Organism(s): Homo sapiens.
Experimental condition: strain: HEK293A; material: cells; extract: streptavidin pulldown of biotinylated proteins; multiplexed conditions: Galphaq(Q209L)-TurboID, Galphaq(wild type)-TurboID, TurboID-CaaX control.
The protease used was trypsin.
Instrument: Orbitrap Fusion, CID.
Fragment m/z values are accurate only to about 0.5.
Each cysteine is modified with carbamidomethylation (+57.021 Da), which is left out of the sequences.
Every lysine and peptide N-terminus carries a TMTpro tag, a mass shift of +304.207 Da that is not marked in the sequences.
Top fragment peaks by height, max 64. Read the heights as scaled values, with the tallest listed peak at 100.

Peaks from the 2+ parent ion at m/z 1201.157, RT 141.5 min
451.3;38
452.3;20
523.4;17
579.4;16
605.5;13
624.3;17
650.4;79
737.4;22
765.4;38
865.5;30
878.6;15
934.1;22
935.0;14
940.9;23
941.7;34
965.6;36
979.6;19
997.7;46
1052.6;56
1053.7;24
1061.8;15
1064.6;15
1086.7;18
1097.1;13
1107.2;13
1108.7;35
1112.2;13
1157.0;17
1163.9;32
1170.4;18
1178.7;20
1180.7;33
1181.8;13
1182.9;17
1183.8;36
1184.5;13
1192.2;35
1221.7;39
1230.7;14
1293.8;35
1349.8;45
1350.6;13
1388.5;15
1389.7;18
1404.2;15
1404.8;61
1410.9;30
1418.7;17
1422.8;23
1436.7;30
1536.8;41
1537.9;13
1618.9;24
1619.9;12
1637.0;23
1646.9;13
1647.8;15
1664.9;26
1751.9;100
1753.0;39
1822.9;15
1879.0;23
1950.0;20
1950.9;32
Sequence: FATLQNELQSSLDAQK - 0.99
Modifications: only the fixed ones
Elemental formula: C93[13C]14H175N23[15N]4O34
Monoisotopic mass: 2400.3146 Da
Share of listed intensity explained: 67%
Cleavages seen: 15 of 15
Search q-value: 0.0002
Protein's organism: Homo sapiens
Neutral mass: 2400.299 Da
Order not shown by the fragments: none
Peak identities: y1 = 451.3; b1 = 452.3; b2 = 523.4; y2 = 579.4; b3 = 624.3; y3 = 650.4; b4 = 737.4; y4 = 765.4; b5 = 865.5; y5 = 878.6; y6 = 965.6; b6 = 979.6; y7 = 1052.6; y7 iso1 = 1053.7; b7 = 1108.7; y8 = 1180.7; y8 iso1 = 1181.8; precursor-H2O²⁺ = 1192.2; b8 = 1221.7; y9 = 1293.8; b9 = 1349.8; b9 iso1 = 1350.6; b10-H2O = 1418.7; y10 = 1422.8; b10 = 1436.7; y11 = 1536.8; y11 iso1 = 1537.9; b12-H2O = 1618.9; b12 = 1637.0; y12-H2O = 1646.9; y12-NH3 = 1647.8; y12 = 1664.9; b13 = 1751.9; b13 iso1 = 1753.0; b14 = 1822.9; y14 = 1879.0; y15 = 1950.0; b15 = 1950.9